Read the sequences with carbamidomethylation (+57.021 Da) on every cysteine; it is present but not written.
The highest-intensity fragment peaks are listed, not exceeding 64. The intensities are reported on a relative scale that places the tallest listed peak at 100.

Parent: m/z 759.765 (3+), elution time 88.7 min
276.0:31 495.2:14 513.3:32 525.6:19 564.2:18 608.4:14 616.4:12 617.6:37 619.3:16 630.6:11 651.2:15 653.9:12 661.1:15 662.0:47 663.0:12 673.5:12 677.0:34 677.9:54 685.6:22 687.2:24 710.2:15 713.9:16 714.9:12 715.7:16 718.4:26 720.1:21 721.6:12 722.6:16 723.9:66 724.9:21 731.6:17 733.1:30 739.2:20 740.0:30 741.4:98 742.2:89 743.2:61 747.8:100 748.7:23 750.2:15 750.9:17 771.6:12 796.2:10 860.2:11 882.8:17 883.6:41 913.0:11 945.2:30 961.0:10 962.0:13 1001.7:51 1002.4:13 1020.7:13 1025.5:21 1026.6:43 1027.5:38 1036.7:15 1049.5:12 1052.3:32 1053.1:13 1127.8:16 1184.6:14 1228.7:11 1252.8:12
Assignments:
y2 +TR: 276.0
y5 +QVL: 616.4
y6 +A: 687.2
y9 +PEI: 1026.6
y10 +T: 1127.8
y11 +T: 1228.7
y13^2 +VV: 713.9
y20^2: 1025.5
b6: 513.3
b12: 1049.5
b12^2: 525.6
b16^2: 739.2
b17^2 +I: 796.2
b20^2 +AQV: 945.2
b21^2 +L: 1001.7
b22^2 +T: 1052.3
b6-H2O: 495.2
b14-H2O^2: 617.6
Peptide call: GIGN[Deamidated]GIPLGAVVTTPEIAQVLTR
Match confidence: likely
Also possible: none
Observed mass: 2276.273 Da

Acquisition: The sample was digested using trypsin. Fragmented by CID. The fragment scans are low resolution (about ±0.5 m/z).